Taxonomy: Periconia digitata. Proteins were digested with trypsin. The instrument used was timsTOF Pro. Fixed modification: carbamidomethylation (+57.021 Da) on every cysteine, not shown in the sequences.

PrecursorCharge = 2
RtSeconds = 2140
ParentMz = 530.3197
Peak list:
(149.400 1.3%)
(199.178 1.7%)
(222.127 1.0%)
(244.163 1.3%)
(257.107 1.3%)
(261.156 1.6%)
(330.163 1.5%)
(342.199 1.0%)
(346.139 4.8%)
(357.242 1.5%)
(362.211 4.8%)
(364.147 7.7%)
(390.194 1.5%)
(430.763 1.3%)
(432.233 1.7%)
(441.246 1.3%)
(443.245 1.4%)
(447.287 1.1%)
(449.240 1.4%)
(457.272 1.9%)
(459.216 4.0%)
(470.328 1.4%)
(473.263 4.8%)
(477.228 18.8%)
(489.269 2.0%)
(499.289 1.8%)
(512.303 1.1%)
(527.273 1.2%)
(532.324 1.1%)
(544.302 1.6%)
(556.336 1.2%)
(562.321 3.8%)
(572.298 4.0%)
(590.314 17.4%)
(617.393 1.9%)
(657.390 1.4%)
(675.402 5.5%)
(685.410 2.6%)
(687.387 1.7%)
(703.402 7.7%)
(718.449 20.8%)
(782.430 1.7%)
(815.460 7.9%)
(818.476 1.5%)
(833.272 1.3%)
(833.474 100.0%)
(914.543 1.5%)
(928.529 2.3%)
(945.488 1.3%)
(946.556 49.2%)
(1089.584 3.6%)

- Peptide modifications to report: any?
  No, there is none to report.

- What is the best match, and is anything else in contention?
  LLDTFLIPK
Probability correct: 0.99

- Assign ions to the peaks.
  {"199.178": "a2", "244.163": "y2", "261.156": "internal FL", "330.163": "internal LDT", "342.199": "b3", "346.139": "internal DTF-H2O", "357.242": "y3", "364.147": "internal DTF", "443.245": "b4", "470.328": "y4", "477.228": "internal LDTF", "562.321": "a5", "572.298": "b5-H2O", "590.314": "b5", "617.393": "y5", "675.402": "a6", "703.402": "b6", "718.449": "y6", "815.460": "y7-H2O", "833.474": "y7", "928.529": "y8-H2O", "946.556": "y8"}

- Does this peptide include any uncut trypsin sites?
  No.